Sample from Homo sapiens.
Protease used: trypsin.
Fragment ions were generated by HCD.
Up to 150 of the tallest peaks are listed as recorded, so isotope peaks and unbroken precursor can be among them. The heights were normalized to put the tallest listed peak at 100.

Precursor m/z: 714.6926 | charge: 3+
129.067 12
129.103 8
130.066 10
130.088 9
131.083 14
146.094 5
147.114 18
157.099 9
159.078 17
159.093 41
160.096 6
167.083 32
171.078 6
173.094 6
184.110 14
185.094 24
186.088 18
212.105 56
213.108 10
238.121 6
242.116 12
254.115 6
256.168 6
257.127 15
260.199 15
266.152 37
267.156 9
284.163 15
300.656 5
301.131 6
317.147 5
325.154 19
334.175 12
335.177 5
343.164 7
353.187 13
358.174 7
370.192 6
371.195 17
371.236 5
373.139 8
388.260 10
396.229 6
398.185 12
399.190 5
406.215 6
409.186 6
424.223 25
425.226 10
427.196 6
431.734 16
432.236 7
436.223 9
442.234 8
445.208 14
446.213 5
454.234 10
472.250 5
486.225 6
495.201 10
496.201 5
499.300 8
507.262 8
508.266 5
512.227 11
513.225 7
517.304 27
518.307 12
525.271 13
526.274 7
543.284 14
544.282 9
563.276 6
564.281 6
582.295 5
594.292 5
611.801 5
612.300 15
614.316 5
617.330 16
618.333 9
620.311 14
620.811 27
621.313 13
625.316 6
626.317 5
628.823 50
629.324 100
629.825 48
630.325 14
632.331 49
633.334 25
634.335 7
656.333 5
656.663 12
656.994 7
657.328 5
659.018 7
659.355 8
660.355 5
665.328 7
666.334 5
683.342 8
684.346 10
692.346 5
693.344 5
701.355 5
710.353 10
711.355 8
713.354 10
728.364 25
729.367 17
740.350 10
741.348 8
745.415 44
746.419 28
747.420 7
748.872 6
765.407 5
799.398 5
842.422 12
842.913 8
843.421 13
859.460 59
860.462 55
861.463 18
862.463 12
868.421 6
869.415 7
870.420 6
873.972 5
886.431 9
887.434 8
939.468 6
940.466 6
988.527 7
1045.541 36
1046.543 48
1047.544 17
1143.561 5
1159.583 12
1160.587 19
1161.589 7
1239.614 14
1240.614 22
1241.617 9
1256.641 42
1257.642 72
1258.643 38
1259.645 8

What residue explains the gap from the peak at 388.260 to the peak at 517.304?
Here the gap is 129.044, a match for glutamate (E) with its residue mass of 129.043.

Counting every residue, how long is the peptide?
Length: 20 residues.

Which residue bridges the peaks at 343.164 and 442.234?
Delta = 99.070; match: valine (V) (residue mass 99.068).

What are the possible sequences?
ASPSVSTAGQPNWNLDEQLK
Certainty: firm

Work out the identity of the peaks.
129.10 [y1-H2O], 130.09 [y1-NH3], 131.08 [a2], 147.11 [y1], 159.08 [b2], 159.09 [Imm-W], 160.10 [Imm-W isotope], 238.12 [b3-H2O], 257.13 [int(AGQ)], 260.20 [y2], 266.15 [int(PSV-H2O)], 267.16 [int(PSV-H2O) isotope], 284.16 [int(PSV)], 317.15 [int(STAG)], 325.15 [b4-H2O], 343.16 [b4], 353.19 [int(EQL-H2O)], 358.17 [int(TAGQ)], 371.20 [int(EQL)], 371.24 [y3-NH3], 373.14 [int(DEQ)], 388.26 [y3], 398.19 [int(PNW)], 399.19 [int(PNW) isotope], 424.22 [b5-H2O], 425.23 [b5-H2O isotope], 442.23 [b5], 486.23 [int(LDEQ)], 512.23 [int(PNWN)], 513.23 [int(PNWN) isotope], 517.30 [y4], 518.31 [y4 isotope], 543.28 [int(PSVSTA)], 612.30 [b7-H2O], 614.32 [y5-H2O], 620.31 [y10-NH3 2+], 625.32 [int(PNWNL)], 626.32 [int(PNWNL) isotope], 628.82 [y10 2+], 632.33 [y5], 633.33 [y5 isotope], 634.34 [y5 2nd isotope], 683.34 [b8-H2O], 684.35 [y11-NH3 2+], 701.36 [b8], 745.42 [y6], 746.42 [y6 isotope], 747.42 [y6 2nd isotope], 859.46 [y7], 860.46 [y7 isotope], 861.46 [y7 2nd isotope], 862.46 [y7 3rd isotope], 868.42 [b10-H2O], 869.42 [b10-NH3], 870.42 [b10-NH3 isotope], 886.43 [b10], 887.43 [b10 isotope], 1045.54 [y8], 1159.58 [y9], 1239.61 [y10-NH3], 1256.64 [y10]

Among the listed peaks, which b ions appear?
b2, b4, b5, b8 and b10.